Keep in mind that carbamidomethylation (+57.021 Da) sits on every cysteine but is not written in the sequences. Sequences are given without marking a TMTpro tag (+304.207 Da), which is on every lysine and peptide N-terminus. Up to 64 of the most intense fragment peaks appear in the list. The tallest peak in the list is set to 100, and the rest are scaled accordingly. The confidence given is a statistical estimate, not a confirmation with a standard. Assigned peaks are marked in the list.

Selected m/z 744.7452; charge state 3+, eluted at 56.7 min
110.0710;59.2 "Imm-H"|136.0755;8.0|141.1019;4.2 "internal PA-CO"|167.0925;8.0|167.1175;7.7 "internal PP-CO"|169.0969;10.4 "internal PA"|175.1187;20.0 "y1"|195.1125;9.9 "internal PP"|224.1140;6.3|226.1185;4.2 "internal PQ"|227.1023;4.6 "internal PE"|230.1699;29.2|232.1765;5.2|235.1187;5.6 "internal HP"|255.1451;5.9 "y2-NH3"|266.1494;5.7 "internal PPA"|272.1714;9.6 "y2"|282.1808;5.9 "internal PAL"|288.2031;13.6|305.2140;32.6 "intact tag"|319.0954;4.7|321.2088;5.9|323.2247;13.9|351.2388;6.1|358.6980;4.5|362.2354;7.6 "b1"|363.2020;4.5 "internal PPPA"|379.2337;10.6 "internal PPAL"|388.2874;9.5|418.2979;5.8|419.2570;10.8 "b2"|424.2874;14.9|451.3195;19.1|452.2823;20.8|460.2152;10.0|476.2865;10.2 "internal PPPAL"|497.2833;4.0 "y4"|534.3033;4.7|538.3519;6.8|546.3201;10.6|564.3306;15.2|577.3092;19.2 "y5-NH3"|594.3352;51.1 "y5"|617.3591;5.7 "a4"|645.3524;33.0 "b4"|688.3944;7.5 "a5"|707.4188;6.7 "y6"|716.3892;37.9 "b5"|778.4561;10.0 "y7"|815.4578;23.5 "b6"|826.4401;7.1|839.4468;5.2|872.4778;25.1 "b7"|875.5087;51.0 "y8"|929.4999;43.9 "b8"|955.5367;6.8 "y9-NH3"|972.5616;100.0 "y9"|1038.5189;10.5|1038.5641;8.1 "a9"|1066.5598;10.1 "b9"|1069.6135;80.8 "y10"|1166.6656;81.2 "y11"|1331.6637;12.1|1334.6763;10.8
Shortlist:
1. GGPEAVGGHPPPPALPPQPR (99%)
Modified residues: only the fixed ones
Chemical formula: C95[13C]7H159N27[15N]2O27
Share of listed intensity explained: 76%
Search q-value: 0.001
Taxon: Mus musculus
Measured neutral mass: 2231.214 Da

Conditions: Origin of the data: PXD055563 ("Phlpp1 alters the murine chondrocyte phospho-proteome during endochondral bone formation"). The sample material stems from Mus musculus. Sample conditions: material: chondrocytes; extract: total protein (unenriched); fraction: 08. Protease: trypsin. MS instrument: Orbitrap Fusion Lumos.